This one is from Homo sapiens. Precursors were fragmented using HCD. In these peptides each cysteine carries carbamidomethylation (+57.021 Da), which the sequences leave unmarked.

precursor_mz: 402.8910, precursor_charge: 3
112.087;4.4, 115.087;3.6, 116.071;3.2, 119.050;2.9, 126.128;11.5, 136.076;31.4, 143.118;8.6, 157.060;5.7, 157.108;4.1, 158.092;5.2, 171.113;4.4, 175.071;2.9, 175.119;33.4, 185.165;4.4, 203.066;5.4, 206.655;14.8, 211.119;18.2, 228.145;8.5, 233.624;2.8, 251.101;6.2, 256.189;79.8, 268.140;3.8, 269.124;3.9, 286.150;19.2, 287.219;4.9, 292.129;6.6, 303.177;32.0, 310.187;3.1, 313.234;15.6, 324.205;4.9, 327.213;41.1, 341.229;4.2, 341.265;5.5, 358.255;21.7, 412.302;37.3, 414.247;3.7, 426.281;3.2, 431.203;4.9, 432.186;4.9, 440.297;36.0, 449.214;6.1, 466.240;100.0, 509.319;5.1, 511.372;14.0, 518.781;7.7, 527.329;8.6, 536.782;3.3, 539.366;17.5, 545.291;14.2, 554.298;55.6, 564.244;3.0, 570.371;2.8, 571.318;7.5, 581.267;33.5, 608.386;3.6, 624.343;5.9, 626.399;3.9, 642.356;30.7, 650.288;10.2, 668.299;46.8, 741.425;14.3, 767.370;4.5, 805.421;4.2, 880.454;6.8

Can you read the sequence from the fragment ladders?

For the precursor at m/z 402.8910 in charge state 3+, the neutral mass is 1205.651 Da.

y series, reading in from the C-terminus, initial value water plus a proton (19.018):
y1 175.119: +156.101 = R
y2 303.177: +128.058 = Q
y3 466.240: +163.063 = Y
y4 581.267: +115.027 = D
y5 668.299: +87.032 = S
y6 767.370: +99.071 = V
y7 880.454: +113.084 = L/I
Final y -> MH+: 326.20 = an unread stretch

b ions read from the N-terminal end; the starting point is a proton (1.007):
b? 327.213: +326.206 = an unread stretch
b? 440.297: +113.084 = L/I
b? 539.366: +99.069 = V
b? 626.399: +87.033 = S
b? 741.425: +115.026 = D
Delta mass, final b ion to full peptide (MH+ minus water): 447.22 = an unread stretch

Partial sequence: (326.206 Da)LVSDYQR. I and L are not distinguished.

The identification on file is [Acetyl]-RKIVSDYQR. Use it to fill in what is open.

[Acetyl]-RK weighs 326.207, for the gap of 326.206.
The peptide's calculated mass is 1205.652 Da.

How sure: 98%
Peaks accounted for:
ion	m/z
R-NH3 immonium	112.087
Y immonium	136.076
y1-H2O+	157.108
y1-NH3+	158.092
internal SD-CO	175.071
y1+	175.119
internal SD	203.066
y3++	233.624
y2-NH3+	286.150
internal YQ	292.129
y2+	303.177
b2-NH3+	310.187
b2+	327.213
a3+	412.302
b3+	440.297
y3-NH3+	449.214
y3+	466.240
a4+	511.372
b4+	539.366
y4-NH3+	564.244
y4+	581.267
b5-H2O+	608.386
b5+	626.399
y5-H2O+	650.288
y5+	668.299
b6+	741.425
y6+	767.370
y7+	880.454